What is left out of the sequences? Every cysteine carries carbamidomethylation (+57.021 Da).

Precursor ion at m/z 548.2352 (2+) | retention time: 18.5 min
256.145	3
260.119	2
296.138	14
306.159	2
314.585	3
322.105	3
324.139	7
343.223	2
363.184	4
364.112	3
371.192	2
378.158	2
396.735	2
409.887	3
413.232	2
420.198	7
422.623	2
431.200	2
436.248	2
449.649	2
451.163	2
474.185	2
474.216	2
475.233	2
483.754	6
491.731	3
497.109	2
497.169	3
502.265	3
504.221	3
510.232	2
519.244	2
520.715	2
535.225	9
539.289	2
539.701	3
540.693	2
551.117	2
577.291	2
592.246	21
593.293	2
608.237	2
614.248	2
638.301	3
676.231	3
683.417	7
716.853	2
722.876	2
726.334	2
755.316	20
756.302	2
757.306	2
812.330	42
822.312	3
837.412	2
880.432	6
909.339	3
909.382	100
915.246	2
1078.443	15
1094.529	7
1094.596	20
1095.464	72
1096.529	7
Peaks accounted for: y_2 (306.16); y_3 (420.20); y_4 (535.23); y_5 (592.25); y_6 (755.32); y_6^2+ (378.16); y_7 (812.33); y_8 (909.38); b_4 (504.22); a_2 (256.15); prec (1095.46)
Peptide: WPGYGDNMR - almost certain, 99%
PTMs: none
Molecular formula: C48H66N14O14S
Error: -4.1 ppm
Bond coverage: 7 of 8

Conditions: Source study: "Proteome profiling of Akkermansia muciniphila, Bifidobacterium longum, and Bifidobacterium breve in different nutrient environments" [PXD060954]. The sample derives from Akkermansia muciniphila ATCC BAA-835. The sample: strain: ATCC BAA-835; treatment: monoculture; medium: BHI base medium; material: cell pellet; time: 24 h. Peptides were produced with trypsin as the protease. MS instrument: timsTOF Pro.